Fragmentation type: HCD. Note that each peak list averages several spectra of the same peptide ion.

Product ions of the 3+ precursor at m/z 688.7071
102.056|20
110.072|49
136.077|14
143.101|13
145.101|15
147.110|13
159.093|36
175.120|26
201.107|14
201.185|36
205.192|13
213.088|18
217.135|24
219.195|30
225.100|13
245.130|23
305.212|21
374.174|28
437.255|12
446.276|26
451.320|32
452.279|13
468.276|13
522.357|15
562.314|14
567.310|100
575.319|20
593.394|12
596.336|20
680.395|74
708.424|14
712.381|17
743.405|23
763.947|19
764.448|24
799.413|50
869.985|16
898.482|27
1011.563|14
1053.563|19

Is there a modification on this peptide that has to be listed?
Yes, the following: an iTRAQ 8-plex tag on the N-terminus.

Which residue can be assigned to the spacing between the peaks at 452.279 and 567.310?
Here the gap is 115.031, a match for aspartate (D) with its residue mass of 115.027.

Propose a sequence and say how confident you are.
[iTRAQ8plex]-FDIPFELVSHEGLTR (prob. 0.99)

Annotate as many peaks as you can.
102.056 E immonium
110.072 H immonium
175.120 y_1+
217.135 int(PF-CO)
225.100 int(SH)
245.130 int(PF)
305.212 intact tag
374.174 int(PFE)
437.255 int(LVSH)
446.276 y_4+
452.279 b_1+
567.310 b_2+
575.319 y_5+
680.395 b_3+
712.381 y_6+
799.413 y_7+
898.482 y_8+
1011.563 y_9+
1053.563 b_6+

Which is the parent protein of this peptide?
Formyltetrahydrofolate deformylase (purU, P37051), residues 131 to 145.

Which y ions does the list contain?
y1, y4, y5, y6, y7, y8 and y9.

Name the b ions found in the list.
b1, b2, b3 and b6.

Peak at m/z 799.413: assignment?
The peak at m/z 799.413 is the ion y_7+, which here means the last 7 residues (SHEGLTR), charge 1+.